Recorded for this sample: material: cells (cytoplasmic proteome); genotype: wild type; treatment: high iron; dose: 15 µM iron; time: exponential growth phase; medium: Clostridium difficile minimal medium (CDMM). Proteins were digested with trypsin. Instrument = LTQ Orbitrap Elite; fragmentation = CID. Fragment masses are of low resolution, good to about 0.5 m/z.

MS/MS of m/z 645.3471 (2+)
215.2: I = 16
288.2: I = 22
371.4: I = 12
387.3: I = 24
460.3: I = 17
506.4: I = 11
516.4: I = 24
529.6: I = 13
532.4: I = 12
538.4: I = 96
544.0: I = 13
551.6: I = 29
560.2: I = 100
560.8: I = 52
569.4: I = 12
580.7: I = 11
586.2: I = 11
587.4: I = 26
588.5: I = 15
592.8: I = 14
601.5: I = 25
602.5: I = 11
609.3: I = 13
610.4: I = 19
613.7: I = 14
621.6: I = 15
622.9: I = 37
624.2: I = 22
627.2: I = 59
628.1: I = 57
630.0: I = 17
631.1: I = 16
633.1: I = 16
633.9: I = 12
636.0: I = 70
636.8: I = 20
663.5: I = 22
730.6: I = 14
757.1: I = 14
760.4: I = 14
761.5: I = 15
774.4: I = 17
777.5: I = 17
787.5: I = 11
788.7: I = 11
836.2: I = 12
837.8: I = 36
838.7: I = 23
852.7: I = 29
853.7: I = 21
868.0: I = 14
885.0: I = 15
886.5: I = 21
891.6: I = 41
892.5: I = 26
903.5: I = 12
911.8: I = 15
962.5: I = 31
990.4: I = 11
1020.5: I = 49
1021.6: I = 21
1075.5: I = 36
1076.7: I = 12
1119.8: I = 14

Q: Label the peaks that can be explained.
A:
* 288.2 = y2+ +LR
* 387.3 = y3+ +V
* 516.4 = y4+ +E
* 663.5 = y5+ +F
* 777.5 = y6+ +N
* 891.6 = y7+ +N
* 1020.5 = y8+ +E
* 560.2 = y9++ +V
* 774.4 = b7+
* 903.5 = b8+ +E
* 609.3 = b6-H2O+
* 610.4 = b6-NH3+
* 886.5 = b8-NH3+
* 636.0 = prec-H2O++
* 892.5 = y7+ 13C
* 1021.6 = y8+ 13C

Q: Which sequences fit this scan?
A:
1. GIVENNFEVLR, confident